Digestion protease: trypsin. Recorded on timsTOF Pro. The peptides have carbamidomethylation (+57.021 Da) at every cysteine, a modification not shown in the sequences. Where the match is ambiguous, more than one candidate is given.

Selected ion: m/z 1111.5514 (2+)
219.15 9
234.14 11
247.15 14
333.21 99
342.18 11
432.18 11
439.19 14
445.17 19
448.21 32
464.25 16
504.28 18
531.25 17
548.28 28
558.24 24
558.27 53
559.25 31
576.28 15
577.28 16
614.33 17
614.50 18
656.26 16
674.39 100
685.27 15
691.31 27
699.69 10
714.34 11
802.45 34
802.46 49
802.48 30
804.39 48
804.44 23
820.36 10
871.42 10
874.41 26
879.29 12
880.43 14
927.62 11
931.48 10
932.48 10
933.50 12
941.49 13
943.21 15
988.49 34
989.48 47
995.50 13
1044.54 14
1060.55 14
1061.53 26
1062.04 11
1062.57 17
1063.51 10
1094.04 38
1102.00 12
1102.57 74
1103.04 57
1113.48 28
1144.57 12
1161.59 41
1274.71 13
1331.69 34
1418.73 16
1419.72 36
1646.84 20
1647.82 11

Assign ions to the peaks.
219.15 a2, 234.14 y2, 247.15 b2, 333.21 y3, 464.25 y4, 548.28 a6, 558.27 b6-18, 559.25 b6-17, 576.28 b6, 674.39 y6, 691.31 b7, 802.45 y7, 804.39 b8, 874.41 b9-17, 931.48 y8, 932.48 y8+i, 988.49 y19^2, 1060.55 y9, 1061.53 b11, 1102.57 p-18^2, 1103.04 p-17^2, 1144.57 b12-18, 1161.59 y10, 1331.69 y12, 1418.73 y13, 1646.84 y15

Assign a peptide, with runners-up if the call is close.
VFSNGADLSGITEEQPLMVSK
Certainty: very strong, 99%